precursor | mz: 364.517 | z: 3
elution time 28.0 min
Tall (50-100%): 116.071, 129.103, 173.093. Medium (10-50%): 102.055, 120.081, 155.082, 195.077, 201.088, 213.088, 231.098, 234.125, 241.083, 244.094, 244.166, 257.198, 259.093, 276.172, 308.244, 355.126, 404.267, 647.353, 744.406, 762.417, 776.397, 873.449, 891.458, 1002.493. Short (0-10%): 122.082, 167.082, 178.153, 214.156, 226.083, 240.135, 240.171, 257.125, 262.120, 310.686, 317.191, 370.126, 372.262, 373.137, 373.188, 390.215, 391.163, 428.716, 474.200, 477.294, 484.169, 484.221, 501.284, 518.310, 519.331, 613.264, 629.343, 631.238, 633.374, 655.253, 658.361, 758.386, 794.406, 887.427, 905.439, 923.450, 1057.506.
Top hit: AEEENFKKP
Certainty: very strong, 99%
Other contenders: n/a
Bonds covered: 7 of 8
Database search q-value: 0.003
Protein match: Mortality factor 4-like protein 2 (MORF4L2, Q15014)
Protein positions: 16-24
Organism: Homo sapiens
Measured neutral mass: 1090.529 Da
Peak assignments:
imm E 102.055
y1 116.071
imm F 120.081
a2 173.093
b2 201.088
y2 244.166
y5^2+ 317.191
internal-EEN-H2O 355.126
y3 372.262
internal-EEN 373.137
internal-NFK 390.215
internal-ENF 391.163
internal-FKK 404.267
internal-NFKK 518.310
y4 519.331
y5 633.374
y6-H2O 744.406
y6 762.417
y7-H2O 873.449
y7 891.458
y8-H2O 1002.493

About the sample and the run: The material is from Homo sapiens. Immunopeptidomics of HLA class I peptides from HCT116 colon cancer cells treated with the PRMT5 inhibitor T1-44 or DMSO vehicle. The aim is to find retained-intron-derived peptides presented on MHC class I after PRMT5 inhibition. Recorded for this sample: strain: HCT116; material: colon cancer cells. Was there a digestion step? No, the peptides were measured without protease treatment. These spectra were measured on Orbitrap Fusion Lumos.